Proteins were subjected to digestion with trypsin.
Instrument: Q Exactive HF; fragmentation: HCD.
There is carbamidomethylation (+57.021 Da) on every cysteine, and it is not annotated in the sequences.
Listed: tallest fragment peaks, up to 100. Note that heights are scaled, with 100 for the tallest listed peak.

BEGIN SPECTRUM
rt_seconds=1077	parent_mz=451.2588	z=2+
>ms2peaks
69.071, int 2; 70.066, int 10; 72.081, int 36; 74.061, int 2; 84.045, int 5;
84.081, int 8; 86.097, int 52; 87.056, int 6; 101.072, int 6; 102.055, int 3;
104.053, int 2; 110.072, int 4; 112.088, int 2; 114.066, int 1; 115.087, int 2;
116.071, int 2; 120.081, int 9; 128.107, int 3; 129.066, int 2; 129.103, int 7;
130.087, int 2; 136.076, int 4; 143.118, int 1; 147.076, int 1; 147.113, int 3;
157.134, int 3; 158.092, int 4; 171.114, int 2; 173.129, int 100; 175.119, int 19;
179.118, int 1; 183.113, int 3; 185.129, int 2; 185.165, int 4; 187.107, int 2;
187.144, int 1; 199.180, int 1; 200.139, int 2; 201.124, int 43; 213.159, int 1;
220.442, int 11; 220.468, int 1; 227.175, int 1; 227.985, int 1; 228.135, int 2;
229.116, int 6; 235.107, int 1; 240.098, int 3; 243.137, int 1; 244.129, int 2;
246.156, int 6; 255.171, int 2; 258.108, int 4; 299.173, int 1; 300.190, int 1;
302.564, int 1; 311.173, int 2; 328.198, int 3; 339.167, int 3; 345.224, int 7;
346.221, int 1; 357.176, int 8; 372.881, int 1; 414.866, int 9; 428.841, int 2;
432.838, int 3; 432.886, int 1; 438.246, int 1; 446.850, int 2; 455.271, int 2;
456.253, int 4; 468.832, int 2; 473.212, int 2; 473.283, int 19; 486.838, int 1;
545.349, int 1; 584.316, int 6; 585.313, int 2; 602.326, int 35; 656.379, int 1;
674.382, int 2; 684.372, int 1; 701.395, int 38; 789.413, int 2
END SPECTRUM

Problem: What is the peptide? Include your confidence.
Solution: SLVEQVAR (confidence 99%)

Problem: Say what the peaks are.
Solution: y1 = 175.119, y2 = 246.156, y3 = 345.224, y4 = 473.283, y5 = 602.326, y6 = 701.395, b2 = 201.124, b3 = 300.190, y1-NH3 = 158.092, y3-NH3 = 328.198, y4-H2O = 455.271, y4-NH3 = 456.253, y5-H2O = 584.316, y6-NH3 = 684.372, b2-H2O = 183.113, a2 = 173.129, VA-CO internal = 143.118, VA internal = 171.114, LV-CO internal = 185.165, QV-CO internal = 200.139, LV internal = 213.159, QV internal = 228.135, VE internal = 229.116, EQ-H2O internal = 240.098, EQ internal = 258.108, QVA internal = 299.173, VEQ-H2O internal = 339.167, VEQ internal = 357.176, immonium V = 72.081, immonium E-H2O = 84.045, immonium L/I = 86.097, immonium Q = 101.072, immonium E = 102.055, immonium R-NH3 = 112.088

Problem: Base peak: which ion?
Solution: The ion observed at m/z 173.129 is a2. It represents the first 2 residues (SL), charge 1+, minus CO.